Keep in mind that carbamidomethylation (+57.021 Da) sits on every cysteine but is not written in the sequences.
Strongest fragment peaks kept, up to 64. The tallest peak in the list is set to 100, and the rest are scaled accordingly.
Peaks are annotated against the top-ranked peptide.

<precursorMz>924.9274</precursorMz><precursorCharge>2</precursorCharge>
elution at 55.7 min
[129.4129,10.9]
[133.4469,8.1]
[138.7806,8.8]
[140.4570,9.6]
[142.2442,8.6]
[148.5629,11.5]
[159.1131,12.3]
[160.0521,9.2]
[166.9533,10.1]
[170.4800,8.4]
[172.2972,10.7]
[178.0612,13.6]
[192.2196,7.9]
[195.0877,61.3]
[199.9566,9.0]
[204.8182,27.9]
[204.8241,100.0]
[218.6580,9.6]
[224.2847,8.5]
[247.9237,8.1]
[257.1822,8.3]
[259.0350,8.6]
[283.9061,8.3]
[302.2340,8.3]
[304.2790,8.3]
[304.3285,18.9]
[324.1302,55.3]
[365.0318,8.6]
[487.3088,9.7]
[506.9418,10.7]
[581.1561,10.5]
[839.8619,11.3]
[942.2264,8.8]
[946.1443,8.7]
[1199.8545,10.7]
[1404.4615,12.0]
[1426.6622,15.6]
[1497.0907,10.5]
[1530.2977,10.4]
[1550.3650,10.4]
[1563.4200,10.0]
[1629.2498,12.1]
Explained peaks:
y12	1426.66
b2	195.09
b3	324.13
Match: GHEVTCFTNEEEGLVK (low)
Neutral mass: 1847.840 Da

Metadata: Digested with trypsin. The experiment used Q Exactive as its mass spectrometer.